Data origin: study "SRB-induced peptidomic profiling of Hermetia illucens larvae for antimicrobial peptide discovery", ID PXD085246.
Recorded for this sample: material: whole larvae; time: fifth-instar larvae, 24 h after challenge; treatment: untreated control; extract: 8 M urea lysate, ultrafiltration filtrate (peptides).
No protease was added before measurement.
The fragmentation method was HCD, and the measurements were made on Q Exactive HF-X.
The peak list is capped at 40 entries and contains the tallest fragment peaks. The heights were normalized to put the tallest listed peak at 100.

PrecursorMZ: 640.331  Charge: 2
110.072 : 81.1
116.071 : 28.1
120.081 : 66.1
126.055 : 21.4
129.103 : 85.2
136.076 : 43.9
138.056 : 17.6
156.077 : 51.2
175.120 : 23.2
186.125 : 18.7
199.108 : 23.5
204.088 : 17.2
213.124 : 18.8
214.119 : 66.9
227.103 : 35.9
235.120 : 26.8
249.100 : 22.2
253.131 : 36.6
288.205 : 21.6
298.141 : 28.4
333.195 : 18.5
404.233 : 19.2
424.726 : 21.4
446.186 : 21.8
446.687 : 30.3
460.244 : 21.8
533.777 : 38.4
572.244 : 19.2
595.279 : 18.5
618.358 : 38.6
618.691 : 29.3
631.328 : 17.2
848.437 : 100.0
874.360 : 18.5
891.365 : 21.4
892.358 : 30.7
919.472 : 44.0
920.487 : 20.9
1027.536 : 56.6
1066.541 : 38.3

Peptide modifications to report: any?
Modifications to report: none.

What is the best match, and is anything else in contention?
- GGVFAPRPSTGPH | near certain, 99%

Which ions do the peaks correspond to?
848.44: y8, 110.07: immonium H, 214.12: b3, 120.08: immonium F, 1027.54: b11, 156.08: y1, 919.47: y9, 533.78: y10++, 1066.54: y10, 253.13: y2, 298.14: y6++, 235.12: y2-H2O, 460.24: y9++, 424.73: y8++, 186.13: a3, 595.28: y6, 631.33: precursor-H2O++

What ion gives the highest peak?
The signal at m/z 848.437 is annotated y8: the last 8 residues (PRPSTGPH), charge 1+.